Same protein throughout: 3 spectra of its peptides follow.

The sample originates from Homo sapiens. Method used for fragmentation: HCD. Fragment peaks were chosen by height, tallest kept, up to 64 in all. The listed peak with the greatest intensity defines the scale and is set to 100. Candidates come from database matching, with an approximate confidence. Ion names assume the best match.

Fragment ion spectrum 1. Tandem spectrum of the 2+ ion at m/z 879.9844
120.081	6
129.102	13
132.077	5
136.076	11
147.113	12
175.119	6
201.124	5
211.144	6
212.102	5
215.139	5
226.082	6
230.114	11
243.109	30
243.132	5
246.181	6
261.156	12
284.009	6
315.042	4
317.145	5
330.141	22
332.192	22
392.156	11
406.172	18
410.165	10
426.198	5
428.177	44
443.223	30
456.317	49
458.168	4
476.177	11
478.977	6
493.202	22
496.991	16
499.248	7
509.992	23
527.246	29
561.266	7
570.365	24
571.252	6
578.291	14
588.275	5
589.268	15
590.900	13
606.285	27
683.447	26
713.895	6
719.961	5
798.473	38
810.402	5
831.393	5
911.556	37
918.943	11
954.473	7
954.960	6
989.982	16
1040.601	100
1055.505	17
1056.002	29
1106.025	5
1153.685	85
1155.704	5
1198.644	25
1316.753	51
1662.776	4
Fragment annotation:
- 129.102: y1-H2O
- 136.076: immonium Y
- 147.113: y1
- 201.124: b2
- 211.144: int. PI
- 212.102: int. NP
- 243.109: int. NQ
- 246.181: y2
- 330.141: int. SNQ
- 406.172: int. NQY
- 426.198: b4-NH3
- 443.223: b4
- 456.317: y4
- 493.202: int. SNQY
- 570.365: y5
- 578.291: a5
- 588.275: b5-H2O
- 589.268: b5-NH3
- 606.285: b5
- 683.447: y6
- 713.895: y12-H2O(2+)
- 798.473: y7
- 831.393: b7-NH3
- 911.556: y8
- 1040.601: y9
- 1153.685: y10
- 1316.753: y11
Ranking:
1. ISNQYIELDINPIVK - 0.99

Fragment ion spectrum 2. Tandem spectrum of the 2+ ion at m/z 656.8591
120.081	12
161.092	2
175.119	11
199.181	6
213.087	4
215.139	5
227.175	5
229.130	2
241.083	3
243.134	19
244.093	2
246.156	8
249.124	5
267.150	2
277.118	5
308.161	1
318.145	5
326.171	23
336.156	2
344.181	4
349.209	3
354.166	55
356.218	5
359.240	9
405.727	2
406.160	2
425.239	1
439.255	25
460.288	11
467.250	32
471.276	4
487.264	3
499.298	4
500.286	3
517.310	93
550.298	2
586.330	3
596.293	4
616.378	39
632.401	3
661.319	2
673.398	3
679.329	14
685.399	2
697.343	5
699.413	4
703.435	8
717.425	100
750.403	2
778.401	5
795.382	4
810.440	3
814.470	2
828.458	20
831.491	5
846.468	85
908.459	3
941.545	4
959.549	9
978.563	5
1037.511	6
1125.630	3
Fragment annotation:
- 175.119: y1
- 199.181: int. LL-CO
- 213.087: a2
- 215.139: int. TL
- 227.175: int. LL
- 229.130: y2-NH3
- 241.083: b2
- 243.134: int. EL
- 246.156: y2
- 326.171: a3
- 336.156: b3-H2O
- 344.181: int. LET
- 354.166: b3
- 356.218: int. ELL
- 359.240: y3
- 439.255: a4
- 460.288: y4
- 467.250: b4
- 471.276: y9-H2O(2+)
- 499.298: y5-H2O
- 500.286: y5-NH3
- 517.310: y5
- 596.293: b5
- 616.378: y6
- 679.329: b6-H2O
- 697.343: b6
- 699.413: y7-H2O
- 717.425: y7
- 778.401: b7-H2O
- 828.458: y8-H2O
- 846.468: y8
- 941.545: y9-H2O
- 959.549: y9
Ranking:
1. (pyro)-QELLETVGTLAR - 0.99

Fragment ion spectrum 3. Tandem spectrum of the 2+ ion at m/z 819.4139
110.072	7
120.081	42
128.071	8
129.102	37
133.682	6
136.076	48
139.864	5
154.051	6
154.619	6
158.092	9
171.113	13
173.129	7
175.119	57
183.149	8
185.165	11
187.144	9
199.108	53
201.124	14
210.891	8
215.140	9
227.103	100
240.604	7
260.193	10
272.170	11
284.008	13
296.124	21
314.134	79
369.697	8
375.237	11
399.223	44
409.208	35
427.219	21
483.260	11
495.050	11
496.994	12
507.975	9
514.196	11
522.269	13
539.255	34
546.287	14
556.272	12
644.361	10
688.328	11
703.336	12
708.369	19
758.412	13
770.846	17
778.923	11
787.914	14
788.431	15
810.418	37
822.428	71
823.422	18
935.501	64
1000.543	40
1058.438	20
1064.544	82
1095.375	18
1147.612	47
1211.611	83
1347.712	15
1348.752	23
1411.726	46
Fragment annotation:
- 120.081: immonium F
- 158.092: y1-NH3
- 173.129: int. SL-CO
- 175.119: y1
- 199.108: a2
- 201.124: int. SL
- 227.103: b2
- 296.124: b3-H2O
- 314.134: b3
- 375.237: y3
- 399.223: a4
- 409.208: b4-H2O
- 427.219: b4
- 522.269: y4
- 556.272: b5-H2O
- 703.336: b6
- 708.369: y6
- 758.412: y7-CH4SO
- 810.418: p-H2O(2+)
- 935.501: y8
- 1000.543: y9-CH4SO
- 1064.544: y9
- 1147.612: y10-CH4SO
- 1211.611: y10
- 1411.726: y12
Ranking:
1. PESLFELNSVM(ox)TVR - 0.99

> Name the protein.
BPI fold-containing family B member 3 (BPIFB3, P59826).

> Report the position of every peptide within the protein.
QELLETVGTLAR (18-29), ISNQYIELDINPIVK (234-248), PESLFELNSVMTVR (371-384).

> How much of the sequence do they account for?
Residues covered: 41; residues in the protein: 472; coverage: 9%.